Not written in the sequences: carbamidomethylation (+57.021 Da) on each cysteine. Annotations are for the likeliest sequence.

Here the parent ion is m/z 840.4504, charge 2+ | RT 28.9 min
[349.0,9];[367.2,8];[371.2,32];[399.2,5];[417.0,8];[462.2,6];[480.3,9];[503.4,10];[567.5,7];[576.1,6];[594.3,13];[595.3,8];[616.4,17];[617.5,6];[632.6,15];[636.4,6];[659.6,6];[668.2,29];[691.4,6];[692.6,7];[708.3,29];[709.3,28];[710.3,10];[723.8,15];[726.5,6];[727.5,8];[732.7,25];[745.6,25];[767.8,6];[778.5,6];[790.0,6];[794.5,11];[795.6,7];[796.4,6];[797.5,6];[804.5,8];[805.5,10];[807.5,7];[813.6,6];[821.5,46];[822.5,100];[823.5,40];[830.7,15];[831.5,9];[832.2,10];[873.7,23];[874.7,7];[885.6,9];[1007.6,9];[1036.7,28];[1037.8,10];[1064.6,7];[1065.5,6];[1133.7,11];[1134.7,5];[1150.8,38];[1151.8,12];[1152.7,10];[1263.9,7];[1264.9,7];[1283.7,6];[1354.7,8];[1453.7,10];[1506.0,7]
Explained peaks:
y4+ 503.4
y5+ 616.4
y6+ 745.6
y7+ 873.7
y8+ 1036.7
y9+ 1150.8
y9++ 576.1
y10+ 1263.9
y10++ 632.6
y11++ 668.2
y12++ 732.7
b7+ 807.5
b9+ 1064.6
b13+ 1506.0
y6-H2O+ 727.5
y9-NH3+ 1133.7
b4-H2O+ 399.2
y5+ iso1 617.5
y7+ iso1 874.7
y8+ iso1 1037.8
y9-NH3+ iso1 1134.7
y9+ iso1 1151.8
y10+ iso1 1264.9
Candidates, best first:
- SEEALNYKEILSKR (prob. 0.99)
Elemental formula: C73H122N20O25
Matched intensity: 36%
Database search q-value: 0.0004
Protein match: Pyruvate kinase (pyk, P80885)
Location: 335-348
Organism: Bacillus subtilis
Order not fixed by the main ion series: S1-E2, L11-K13

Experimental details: The sample was obtained from Bacillus subtilis subsp. subtilis str. 168. Sample details: strain: 168 trp+; material: cells (intracellular proteins); extract: Arg-C digest; method: LTQ Orbitrap Elite, CID. Fragmented using CID. Fragment m/z values are accurate only to about 0.5.